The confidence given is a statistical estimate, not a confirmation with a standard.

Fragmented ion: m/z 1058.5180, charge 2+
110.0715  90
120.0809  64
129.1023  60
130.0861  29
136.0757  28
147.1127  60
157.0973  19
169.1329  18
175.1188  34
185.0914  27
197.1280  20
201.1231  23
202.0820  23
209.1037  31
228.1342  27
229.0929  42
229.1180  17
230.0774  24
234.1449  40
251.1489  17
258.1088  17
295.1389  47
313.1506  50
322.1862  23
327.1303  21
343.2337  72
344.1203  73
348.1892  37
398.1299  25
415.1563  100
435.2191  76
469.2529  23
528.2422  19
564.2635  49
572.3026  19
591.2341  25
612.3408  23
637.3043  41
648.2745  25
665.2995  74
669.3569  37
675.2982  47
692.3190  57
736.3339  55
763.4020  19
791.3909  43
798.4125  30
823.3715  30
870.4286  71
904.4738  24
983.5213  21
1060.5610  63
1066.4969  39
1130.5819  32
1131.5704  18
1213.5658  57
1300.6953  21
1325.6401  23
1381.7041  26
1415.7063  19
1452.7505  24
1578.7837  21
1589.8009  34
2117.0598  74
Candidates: {"NNDALHASLEFLVQESNSK": "99%"}
Elemental formula: C90H142N26O33 | Monoisotopic mass: 2115.0233 Da | Error: -0.9 ppm | Backbone bonds with an ion: 15 of 18 | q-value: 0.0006 | Observed mass: 2115.021 Da | Order not shown by the fragments: L9-F11
Fragment matches:
| m/z | ion |
|---|---|
| 110.0715 | Imm-H |
| 120.0809 | Imm-F |
| 129.1023 | y1-18 |
| 130.0861 | y1-17 |
| 147.1127 | y1 |
| 201.1231 | int. SL |
| 202.0820 | int. SN |
| 209.1037 | int. HA |
| 228.1342 | int. VQ |
| 229.0929 | b2 |
| 230.0774 | int. ND |
| 234.1449 | y2 |
| 251.1489 | int. LH |
| 258.1088 | int. QE |
| 322.1862 | int. ALH |
| 344.1203 | b3 |
| 348.1892 | y3 |
| 398.1299 | b4-17 |
| 415.1563 | b4 |
| 435.2191 | y4 |
| 528.2422 | b5 |
| 564.2635 | y5 |
| 637.3043 | a6 |
| 648.2745 | b6-17 |
| 665.2995 | b6 |
| 675.2982 | y6-17 |
| 692.3190 | y6 |
| 736.3339 | b7 |
| 791.3909 | y7 |
| 823.3715 | b8 |
| 904.4738 | y8 |
| 1325.6401 | b12 |

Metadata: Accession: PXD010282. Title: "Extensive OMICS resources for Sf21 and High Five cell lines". The study's record names Spodoptera frugiperda and Trichoplusia ni. Sample details: strain: Sf21; material: cells; extract: tryptic peptides, high pH reversed-phase prefractionated; method: MaxQuant Andromeda peak list, HCD FTMS. Digest: trypsin. Note that fragments of known charge are reported as if singly charged.